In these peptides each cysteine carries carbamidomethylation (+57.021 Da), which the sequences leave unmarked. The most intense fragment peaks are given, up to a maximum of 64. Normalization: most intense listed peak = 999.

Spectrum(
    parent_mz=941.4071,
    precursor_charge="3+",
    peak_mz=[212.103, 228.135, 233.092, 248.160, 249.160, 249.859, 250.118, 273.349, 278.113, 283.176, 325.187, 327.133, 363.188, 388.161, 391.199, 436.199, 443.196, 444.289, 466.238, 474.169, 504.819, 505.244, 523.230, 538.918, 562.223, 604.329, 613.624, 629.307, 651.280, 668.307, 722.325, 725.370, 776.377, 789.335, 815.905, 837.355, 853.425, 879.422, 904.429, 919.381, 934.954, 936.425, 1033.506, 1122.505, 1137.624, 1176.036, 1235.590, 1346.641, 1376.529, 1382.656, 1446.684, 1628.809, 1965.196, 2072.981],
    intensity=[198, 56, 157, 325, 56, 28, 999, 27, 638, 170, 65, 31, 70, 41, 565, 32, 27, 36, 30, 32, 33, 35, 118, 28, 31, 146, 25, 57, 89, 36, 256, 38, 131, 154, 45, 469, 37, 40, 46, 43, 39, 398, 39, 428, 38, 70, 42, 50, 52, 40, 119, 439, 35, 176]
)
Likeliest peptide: YSHAGICPNDM[Oxidation]NPNLWVDAQSTCR, almost certain
Mods: oxidation on M11 | Precursor mass error: -0.4 ppm | Explained intensity: 33% | Bonds covered: 11 of 23 | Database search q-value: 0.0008 | Organism: Homo sapiens | Measured neutral mass: 2821.199 Da | Residues the ladder does not order: Y1-H3, A4-I6, P8-N12, P13-N14, A19-Q20, T22-R24
Explained peaks:
y7	837.355
y9	1122.505
y8	936.425
y6	722.325
b2-H2O	233.092
b7	789.335
y12	1446.684
y4	523.230
int(PNL)	325.187
b6	629.307
b12	1376.529
y10	1235.590
b3	388.161
int(PNDM[Oxidation])	474.169
y3	436.199
int(PND)	327.133

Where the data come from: Sample origin: Homo sapiens. The sample: material: cerebrospinal fluid. For digestion, trypsin was used. Analysis was carried out on Q Exactive. Fragment peaks have been charge-reduced to 1+ wherever their charge could be determined.